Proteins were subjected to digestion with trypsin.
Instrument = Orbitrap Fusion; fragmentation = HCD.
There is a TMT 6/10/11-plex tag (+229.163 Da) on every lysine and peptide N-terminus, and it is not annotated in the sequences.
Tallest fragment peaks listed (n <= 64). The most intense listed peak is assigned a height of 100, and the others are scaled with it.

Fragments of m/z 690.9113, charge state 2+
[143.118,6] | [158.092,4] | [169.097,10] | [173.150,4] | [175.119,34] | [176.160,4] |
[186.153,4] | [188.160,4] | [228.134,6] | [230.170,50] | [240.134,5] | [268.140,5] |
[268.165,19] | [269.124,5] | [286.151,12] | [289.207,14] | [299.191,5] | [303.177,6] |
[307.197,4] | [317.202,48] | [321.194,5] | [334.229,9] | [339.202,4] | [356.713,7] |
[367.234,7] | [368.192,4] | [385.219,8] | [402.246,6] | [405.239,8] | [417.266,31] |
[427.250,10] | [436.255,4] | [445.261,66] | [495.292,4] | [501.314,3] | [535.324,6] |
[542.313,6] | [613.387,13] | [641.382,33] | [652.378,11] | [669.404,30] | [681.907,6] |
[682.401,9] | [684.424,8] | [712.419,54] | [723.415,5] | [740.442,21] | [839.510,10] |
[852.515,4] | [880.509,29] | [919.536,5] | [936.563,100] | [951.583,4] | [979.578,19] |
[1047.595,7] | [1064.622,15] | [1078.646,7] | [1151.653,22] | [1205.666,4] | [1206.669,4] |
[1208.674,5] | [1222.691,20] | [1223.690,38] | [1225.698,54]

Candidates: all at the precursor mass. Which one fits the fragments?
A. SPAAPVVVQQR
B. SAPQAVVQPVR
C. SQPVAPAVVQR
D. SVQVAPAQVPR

Selected: C, SQPVAPAVVQR. Per candidate, the matched b and y ions number 5 for A, 3 for B, 17 for C and 3 for D.

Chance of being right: 0.99
Ion assignments: y1 (175.119), y2 (303.177), y3 (402.246), y4 (501.314), y6 (669.404), y7 (740.442), y8 (839.510), y9 (936.563), y10 (1064.622), b1 (317.202), b2 (445.261), b3 (542.313), b4 (641.382), b5 (712.419), b7 (880.509), b8 (979.578), b9 (1078.646), y1-NH3 (158.092), y2-NH3 (286.151), y3-NH3 (385.219), y6-NH3 (652.378), y7-NH3 (723.415), y9-NH3 (919.536), y10-NH3 (1047.595), b2-H2O (427.250), a1 (289.207), a2 (417.266), a4 (613.387), a5 (684.424), a7 (852.515), a8 (951.583), p-H2O^2 (681.907), p-NH3^2 (682.401), internal-AP (169.097), internal-VQ (228.134), internal-APA (240.134), internal-PVA (268.165), internal-VAPA (339.202), internal-PAVV (367.234), internal-PVAPA (436.255), internal-PAVVQ (495.292), internal-PVAPAV (535.324), intact tag (230.170)